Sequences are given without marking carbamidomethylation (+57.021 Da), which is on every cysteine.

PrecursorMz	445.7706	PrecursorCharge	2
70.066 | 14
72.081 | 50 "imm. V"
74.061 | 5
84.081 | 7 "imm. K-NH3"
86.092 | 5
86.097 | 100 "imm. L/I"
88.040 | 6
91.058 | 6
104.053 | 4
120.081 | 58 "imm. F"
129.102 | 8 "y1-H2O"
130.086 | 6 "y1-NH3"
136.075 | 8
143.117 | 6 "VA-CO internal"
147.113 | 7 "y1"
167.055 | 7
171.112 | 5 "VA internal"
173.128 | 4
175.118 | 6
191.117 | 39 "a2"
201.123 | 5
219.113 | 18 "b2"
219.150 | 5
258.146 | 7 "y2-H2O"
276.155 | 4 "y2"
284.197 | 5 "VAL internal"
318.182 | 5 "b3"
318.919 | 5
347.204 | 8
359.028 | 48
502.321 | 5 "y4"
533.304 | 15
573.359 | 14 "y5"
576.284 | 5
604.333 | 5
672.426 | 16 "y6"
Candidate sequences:
* AFVALLEK 99%
Formula: C43H71N9O11 | Mass error: -0.7 ppm | Bond coverage: 5 of 7 | Protein: Phosphoserine transaminase (THAPSDRAFT_3018, B8BW06) | Measured neutral mass: 889.527 Da

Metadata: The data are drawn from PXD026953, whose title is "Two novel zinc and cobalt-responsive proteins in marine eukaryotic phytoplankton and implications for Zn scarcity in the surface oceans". Sample details: organism: Thalassiosira pseudonana; strain: CCMP1335; material: whole cells; treatment: zinc added (no cobalt); time: log phase; medium: EDTA-buffered trace metal seawater medium. The sample was digested using trypsin. Acquisition was done on Q Exactive.